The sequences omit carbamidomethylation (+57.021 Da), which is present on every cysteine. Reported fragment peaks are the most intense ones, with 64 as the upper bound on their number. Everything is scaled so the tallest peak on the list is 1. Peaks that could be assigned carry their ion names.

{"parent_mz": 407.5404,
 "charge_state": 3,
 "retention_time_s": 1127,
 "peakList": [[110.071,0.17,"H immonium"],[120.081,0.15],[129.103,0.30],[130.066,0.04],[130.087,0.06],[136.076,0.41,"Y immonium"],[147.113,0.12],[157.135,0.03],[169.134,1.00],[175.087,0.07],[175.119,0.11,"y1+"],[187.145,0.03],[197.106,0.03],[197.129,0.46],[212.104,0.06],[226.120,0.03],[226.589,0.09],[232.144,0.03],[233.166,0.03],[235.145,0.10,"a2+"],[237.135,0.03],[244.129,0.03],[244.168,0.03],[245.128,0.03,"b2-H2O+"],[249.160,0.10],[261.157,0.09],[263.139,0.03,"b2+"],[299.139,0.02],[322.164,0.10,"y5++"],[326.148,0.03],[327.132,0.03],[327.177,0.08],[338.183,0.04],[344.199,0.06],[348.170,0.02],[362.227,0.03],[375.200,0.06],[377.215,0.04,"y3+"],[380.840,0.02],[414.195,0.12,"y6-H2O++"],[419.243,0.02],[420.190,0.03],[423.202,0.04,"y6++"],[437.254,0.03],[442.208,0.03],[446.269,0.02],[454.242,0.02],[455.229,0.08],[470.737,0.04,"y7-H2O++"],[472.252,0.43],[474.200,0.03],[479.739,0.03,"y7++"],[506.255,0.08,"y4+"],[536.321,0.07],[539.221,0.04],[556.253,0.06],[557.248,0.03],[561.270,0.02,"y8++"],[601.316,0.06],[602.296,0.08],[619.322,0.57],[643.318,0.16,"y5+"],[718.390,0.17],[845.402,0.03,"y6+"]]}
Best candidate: VYLW(ox)HETTR
Probability correct: 90%
Elemental formula: C56H81N15O16
Theoretical neutral mass: 1219.5986 Da
Mass error: +0.7 ppm
Explained intensity: 23%
Bonds covered: 7 of 8
Protein: Photosystem I iron-sulfur center (psaC, P62090)
Residues: 67-75
Species: Arabidopsis thaliana
Neutral mass: 1219.599 Da
Residues whose order the peaks leave open: none

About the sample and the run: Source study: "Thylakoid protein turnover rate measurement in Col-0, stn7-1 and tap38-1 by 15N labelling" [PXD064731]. The sample was prepared from Arabidopsis thaliana. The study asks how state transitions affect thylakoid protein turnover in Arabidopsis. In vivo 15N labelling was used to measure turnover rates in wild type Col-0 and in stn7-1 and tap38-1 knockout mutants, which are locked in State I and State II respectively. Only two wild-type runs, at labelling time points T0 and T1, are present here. Recorded for this sample: strain: Col-0; genotype: wild type; treatment: 15N metabolic labelling. Protein digestion was performed with trypsin. Instrument and fragmentation method: Orbitrap Exploris 240, HCD.